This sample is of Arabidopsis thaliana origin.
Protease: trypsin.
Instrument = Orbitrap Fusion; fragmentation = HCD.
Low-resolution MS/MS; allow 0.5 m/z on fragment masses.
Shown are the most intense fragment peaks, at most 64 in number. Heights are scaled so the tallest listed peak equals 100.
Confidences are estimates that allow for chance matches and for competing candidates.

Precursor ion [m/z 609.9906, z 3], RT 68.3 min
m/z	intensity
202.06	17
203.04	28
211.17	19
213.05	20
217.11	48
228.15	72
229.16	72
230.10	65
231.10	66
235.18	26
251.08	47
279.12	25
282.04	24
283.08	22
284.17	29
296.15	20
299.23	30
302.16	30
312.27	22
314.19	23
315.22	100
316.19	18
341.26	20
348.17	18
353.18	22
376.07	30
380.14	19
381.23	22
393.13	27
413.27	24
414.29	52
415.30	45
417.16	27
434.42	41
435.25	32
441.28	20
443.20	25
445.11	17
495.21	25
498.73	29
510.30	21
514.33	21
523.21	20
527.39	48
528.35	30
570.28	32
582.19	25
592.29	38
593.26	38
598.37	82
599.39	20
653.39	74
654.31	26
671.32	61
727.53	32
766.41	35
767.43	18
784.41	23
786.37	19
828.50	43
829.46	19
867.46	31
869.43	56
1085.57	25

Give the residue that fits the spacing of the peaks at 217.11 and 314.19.
Observed difference: 97.08. Matching residue: proline (P). Residue mass: 97.05.

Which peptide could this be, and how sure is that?
DTPLTEETITEAIVKPA, firm

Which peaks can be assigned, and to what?
* 315.22 = y3
* 414.29 = y4
* 527.39 = y5
* 598.37 = y6
* 727.53 = y7
* 828.50 = y8
* 217.11 = b2
* 314.19 = b3
* 786.37 = b7
* 296.15 = b3-H2O
* 510.30 = b5-H2O or y5-NH3
* 599.39 = y6 M+1
* 829.46 = y8 M+1

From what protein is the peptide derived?
Patellin-1 (PATL1, Q56WK6), residues 466 to 482; number of other genes with the same peptide: 3.

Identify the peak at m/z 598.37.
The annotation at m/z 598.37 is y6, which stands for the last 6 residues (AIVKPA), charge 1+.

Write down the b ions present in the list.
b2, b3 and b7.

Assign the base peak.
Assignment for m/z 315.22: y3, i.e. the last 3 residues (KPA), charge 1+.